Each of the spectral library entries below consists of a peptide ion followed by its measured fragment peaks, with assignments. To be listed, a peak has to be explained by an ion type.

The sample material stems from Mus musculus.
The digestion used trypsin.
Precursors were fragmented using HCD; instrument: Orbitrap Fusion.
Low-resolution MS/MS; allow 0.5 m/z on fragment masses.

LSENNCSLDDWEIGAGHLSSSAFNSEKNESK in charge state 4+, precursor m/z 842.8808
129.15[5%] y1-H2O
130.13[8%] y1-NH3
159.13[14%] imm(W)
173.14[17%] a2
183.18[10%] b2-H2O
201.17[17%] b2
217.17[8%] y2-NH3
234.16[14%] y2
312.25[11%] b3-H2O
444.22[6%] b4
468.37[4%] y8²⁺
477.30[6%] y4
558.31[5%] b5
605.45[6%] y5
617.58[17%] y18³⁺
708.06[8%] y13²⁺
760.23[8%] y21³⁺ or b13²⁺
764.61[9%] y14²⁺
798.53[9%] y22³⁺
836.92[27%] y23³⁺
874.81[24%] y24³⁺
903.70[27%] y25³⁺
925.74[100%] y18²⁺
938.08[22%] y26³⁺
982.26[63%] y19²⁺
1014.18[11%] y28³⁺
1046.79[46%] y20²⁺
1139.80[29%] y21²⁺
1197.33[20%] y22²⁺
1240.48[3%] y11
1254.87[35%] y23²⁺
1311.40[11%] y24²⁺
1327.60[3%] y12
1354.86[11%] y25²⁺
1414.68[4%] y13
1415.70[2%] y13 M+1
How sure: 0.99

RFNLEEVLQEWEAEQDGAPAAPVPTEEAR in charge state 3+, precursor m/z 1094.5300
129.13[22%] a1
159.15[17%] imm(W)
175.11[9%] y1
229.11[9%] y2-NH3
485.27[9%] y9²⁺
501.27[14%] b8²⁺
569.48[31%] y11²⁺
702.33[35%] y6
703.43[18%] y6 M+1
787.55[13%] b12²⁺
789.43[12%] b6
888.52[22%] b7
898.49[57%] y8
899.45[21%] y8 M+1
969.62[25%] y9
1001.66[16%] b8
1129.61[21%] b9
1130.57[16%] b9 M+1
1137.60[100%] y11
1138.60[51%] y11 M+1
1258.65[21%] b10
1380.63[12%] y14 or b25-H2O²⁺
1773.80[2%] b14
How sure: 0.99

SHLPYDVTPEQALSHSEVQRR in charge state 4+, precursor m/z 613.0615
175.14[12%] y1
225.16[12%] b2
338.19[17%] b3
357.32[5%] b6²⁺
457.21[5%] b8²⁺
513.12[29%] y13³⁺
592.07[13%] y10²⁺
656.11[23%] y11²⁺
713.34[17%] b6
720.57[19%] y12²⁺
769.12[100%] y13²⁺
812.47[14%] b7
819.53[11%] y14²⁺
869.37[10%] y15²⁺
913.55[4%] b8
926.63[5%] y16²⁺
980.48[6%] y8-H2O
1008.30[2%] y17²⁺
1056.59[3%] y18²⁺
How sure: 0.99

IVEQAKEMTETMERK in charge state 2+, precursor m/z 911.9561
129.08[41%] y1-H2O
147.11[17%] y1
185.16[49%] a2
213.21[52%] b2
303.21[30%] y2
432.32[12%] y3
470.28[25%] b4
513.38[15%] a5 or y8²⁺
524.28[17%] b5-NH3
541.26[27%] b5
641.76[22%] y10²⁺
664.30[35%] y5
665.44[18%] y5 M+1
669.46[21%] b6
677.52[21%] y11²⁺
741.53[95%] y12²⁺
793.29[56%] y6
798.43[57%] b7
805.84[98%] y13²⁺
894.57[100%] y7
902.86[50%] precursor-H2O²⁺
1025.43[66%] y8
1030.59[24%] b9
1136.47[30%] y9-H2O
1154.55[99%] y9
1155.62[85%] y9 M+1
1282.65[76%] y10
1283.67[54%] y10 M+1
1353.71[45%] y11
1354.74[43%] y11 M+1
1520.76[2%] b13
How sure: 0.99